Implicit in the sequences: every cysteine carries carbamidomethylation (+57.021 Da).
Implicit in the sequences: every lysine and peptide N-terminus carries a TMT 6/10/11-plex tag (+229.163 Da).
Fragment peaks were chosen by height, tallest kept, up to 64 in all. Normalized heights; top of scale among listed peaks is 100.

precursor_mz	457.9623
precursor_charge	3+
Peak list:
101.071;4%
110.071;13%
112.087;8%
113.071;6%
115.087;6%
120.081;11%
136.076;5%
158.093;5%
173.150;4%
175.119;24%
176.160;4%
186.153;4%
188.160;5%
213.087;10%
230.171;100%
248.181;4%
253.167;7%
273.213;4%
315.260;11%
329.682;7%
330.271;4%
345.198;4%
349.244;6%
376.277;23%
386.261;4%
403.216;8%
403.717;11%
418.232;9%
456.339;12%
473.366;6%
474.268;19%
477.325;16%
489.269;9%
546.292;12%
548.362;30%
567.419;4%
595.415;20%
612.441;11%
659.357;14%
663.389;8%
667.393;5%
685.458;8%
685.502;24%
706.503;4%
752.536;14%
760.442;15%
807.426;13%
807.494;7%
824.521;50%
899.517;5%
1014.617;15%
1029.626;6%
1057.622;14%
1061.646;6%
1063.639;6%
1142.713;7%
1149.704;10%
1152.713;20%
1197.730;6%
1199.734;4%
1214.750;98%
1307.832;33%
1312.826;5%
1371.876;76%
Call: ILRPDATK (99%)
Chemical formula: C56[13C]8H112N14[15N]2O16
Theoretical neutral mass: 1370.8651 Da
Protein: Epithelial discoidin domain-containing receptor 1 (DDR1, Q08345)
Precursor neutral mass: 1370.865 Da
Order not fixed by the main ion series: none
Peak assignments:
y1	376.277
y2	477.325
y3	548.362
y4	663.389
y5	760.442
y7	1029.626
b2	456.339
b3	612.441
b5	824.521
y6-17	899.517
b3-17	595.415
b5-17	807.494
a1	315.260
precursor	1371.876
Imm-R-17	112.087
whole tag	230.171

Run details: The specimen is from Homo sapiens. Sample conditions: strain: iPSC line with NKX2-1 GFP and SFTPC tdTomato reporters; material: iPSC-derived alveolar epithelial type 2 cells; genotype: doxycycline-inducible KRAS G12D in AAVS1; extract: whole proteome; tmt mix: doxycycline vs vehicle. Digestion enzyme: trypsin. Which instrument? Q Exactive HF-X. The software merged each recognised isotope cluster into one peak at charge 1.